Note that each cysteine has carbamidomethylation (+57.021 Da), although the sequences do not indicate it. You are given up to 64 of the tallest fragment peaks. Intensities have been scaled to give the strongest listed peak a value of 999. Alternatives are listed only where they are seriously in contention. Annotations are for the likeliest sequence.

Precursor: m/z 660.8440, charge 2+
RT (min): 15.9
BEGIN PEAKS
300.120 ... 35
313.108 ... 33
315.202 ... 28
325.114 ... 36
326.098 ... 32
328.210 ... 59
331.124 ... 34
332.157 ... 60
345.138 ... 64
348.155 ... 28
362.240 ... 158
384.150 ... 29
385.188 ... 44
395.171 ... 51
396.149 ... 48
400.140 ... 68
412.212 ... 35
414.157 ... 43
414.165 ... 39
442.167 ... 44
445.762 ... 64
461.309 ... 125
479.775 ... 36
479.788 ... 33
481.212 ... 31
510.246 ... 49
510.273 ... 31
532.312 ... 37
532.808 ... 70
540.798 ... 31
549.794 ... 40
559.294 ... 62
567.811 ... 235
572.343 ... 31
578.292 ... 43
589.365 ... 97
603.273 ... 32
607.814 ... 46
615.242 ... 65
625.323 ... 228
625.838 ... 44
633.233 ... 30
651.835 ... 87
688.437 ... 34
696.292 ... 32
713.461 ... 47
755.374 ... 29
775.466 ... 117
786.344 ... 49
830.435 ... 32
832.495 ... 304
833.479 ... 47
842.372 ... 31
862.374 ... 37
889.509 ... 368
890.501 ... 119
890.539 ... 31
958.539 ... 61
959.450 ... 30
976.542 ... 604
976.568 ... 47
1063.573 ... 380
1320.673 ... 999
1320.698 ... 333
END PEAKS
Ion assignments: 362.240 y3, 461.309 y4, 589.365 y5, 688.437 y6, 775.466 y7, 832.495 y8, 889.509 y9, 976.542 y10, 1063.573 y11, 567.811 y12 2+, 625.323 y13 2+, 345.138 b4, 959.450 b11, 572.343 y5-NH3, 958.539 y10-H2O, 479.775 y10-H2O 2+, 559.294 y12-NH3 2+, 414.165 b5-H2O, 615.242 b8-H2O, 842.372 b10-H2O, 651.835 p-H2O 2+, 1320.673 p, 315.202 int VSK
Proposed sequence: ADASSGGSVQVSKK (secure, 99%)
Mods: none
Molecular formula: C53H93N17O22
Calculated monoisotopic mass: 1319.6681 Da
Mass error: +4.0 ppm
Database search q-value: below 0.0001
From protein: DUF2807 domain-containing protein (D1632_05045, A0A3M7LC19)
Residues: 239-252
Taxon: Chryseobacterium nematophagum
Precursor neutral mass: 1319.673 Da

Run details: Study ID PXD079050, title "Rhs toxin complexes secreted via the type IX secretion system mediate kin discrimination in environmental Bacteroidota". Organism(s): Chryseobacterium nematophagum. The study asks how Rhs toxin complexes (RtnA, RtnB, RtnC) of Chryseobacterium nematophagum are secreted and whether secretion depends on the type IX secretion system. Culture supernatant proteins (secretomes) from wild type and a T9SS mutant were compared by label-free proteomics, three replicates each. Conditions of this sample: material: culture supernatant (secreted proteins); time: overnight culture; extract: TCA precipitation. enzyme=trypsin. Note that the instrument was timsTOF HT.